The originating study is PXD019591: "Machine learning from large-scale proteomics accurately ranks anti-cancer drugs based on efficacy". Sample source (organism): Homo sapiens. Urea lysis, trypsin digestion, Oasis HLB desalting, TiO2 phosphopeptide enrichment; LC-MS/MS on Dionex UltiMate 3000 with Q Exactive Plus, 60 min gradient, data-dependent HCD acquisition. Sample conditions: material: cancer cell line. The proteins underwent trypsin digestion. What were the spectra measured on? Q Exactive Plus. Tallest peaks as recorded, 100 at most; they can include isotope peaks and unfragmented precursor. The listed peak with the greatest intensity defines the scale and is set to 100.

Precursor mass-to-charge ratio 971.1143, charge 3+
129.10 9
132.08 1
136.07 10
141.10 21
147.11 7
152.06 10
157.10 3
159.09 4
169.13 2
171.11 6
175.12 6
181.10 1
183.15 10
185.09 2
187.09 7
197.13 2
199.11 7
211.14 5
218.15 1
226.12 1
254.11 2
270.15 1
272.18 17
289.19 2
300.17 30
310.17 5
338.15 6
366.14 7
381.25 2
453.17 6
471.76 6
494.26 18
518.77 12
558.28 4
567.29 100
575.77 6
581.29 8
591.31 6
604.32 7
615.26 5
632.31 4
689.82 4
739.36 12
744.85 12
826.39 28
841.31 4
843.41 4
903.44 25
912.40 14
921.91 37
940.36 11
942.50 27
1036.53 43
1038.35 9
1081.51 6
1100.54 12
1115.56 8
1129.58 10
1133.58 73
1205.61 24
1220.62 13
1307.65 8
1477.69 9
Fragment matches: 147.11 -> y1 | 310.17 -> y2 | 199.11 -> y3²⁺ | 494.26 -> y4 | 581.29 -> y5 | 739.36 -> y7 | 826.39 -> y8 | 1036.53 -> y10 | 518.77 -> y10²⁺ | 1133.58 -> y11 | 567.29 -> y11²⁺ | 1220.62 -> y12 | 1307.65 -> y13 | 300.17 -> b2 | 843.41 -> b7 | 129.10 -> y1-H2O | 1115.56 -> y11-H2O | 558.28 -> y11-H2O²⁺ | 575.77 -> b10-H3PO4²⁺ | 632.31 -> b11-H3PO4²⁺ | 689.82 -> b12-H3PO4²⁺ | 272.18 -> a2 | 157.10 -> int. SP-CO | 183.15 -> int. PL-CO | 185.09 -> int. SP | 211.14 -> int. PL | 159.09 -> Imm-W
Putative IDs:
1. LWYTAAHHTS(ph)LDQSSPPLSGTSPSYK: very likely
2. LWYTAAHHT(ph)SLDQSSPPLSGTSPSYK: long shot
The fragments leave the site open.
Calculated monoisotopic mass: 2910.3226 Da | Error: -0.5 ppm | Bond coverage: 13 of 25 | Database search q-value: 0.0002 | Protein match: Histone deacetylase 9 (HDAC9, Q9UKV0) | Taxon: Homo sapiens | Observed mass: 2910.321 Da | Order not shown by the fragments: L1-W2, Y3-H7, H8-Q13, P17-L18, G20-T21